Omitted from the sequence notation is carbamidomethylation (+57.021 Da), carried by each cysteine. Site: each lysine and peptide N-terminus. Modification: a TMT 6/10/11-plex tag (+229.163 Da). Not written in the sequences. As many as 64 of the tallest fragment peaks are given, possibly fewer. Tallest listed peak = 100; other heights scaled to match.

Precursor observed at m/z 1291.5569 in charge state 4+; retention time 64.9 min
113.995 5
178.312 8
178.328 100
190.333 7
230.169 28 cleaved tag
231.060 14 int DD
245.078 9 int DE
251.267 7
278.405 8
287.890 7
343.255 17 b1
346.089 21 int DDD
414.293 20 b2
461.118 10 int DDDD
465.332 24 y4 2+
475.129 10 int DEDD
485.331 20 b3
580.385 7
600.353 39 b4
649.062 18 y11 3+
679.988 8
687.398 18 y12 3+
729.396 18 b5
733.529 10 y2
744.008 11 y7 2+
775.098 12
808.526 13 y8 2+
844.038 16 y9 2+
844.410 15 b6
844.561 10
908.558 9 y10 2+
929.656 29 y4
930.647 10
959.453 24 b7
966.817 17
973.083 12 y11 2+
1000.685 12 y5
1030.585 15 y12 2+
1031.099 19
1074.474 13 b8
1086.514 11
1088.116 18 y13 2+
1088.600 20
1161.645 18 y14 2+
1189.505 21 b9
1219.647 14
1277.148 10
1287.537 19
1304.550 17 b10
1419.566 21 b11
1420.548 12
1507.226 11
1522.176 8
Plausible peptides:
* LAADEDDDDDDEEDDDEDDDDDDFDDEEAEEKAPVKK 99%
Chemical formula: C199[13C]16H320N44[15N]4O98
Calculated monoisotopic mass: 5162.1950 Da
Error: +0.7 ppm
Backbone bonds with an ion: 22 of 36
Protein match: Nucleophosmin (NPM1, P06748)
Protein positions: 158-194
Precursor neutral mass: 5162.198 Da
Order not shown by the fragments: E12-D23, E31-K32, P34-V35

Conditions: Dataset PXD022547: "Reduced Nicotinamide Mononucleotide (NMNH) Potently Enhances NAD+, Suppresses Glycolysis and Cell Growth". Biological source: Homo sapiens. Conditions of this sample: material: cultured cells. Protein cleavage by trypsin. The fragmentation method was HCD, and the measurements were made on Orbitrap Fusion Lumos.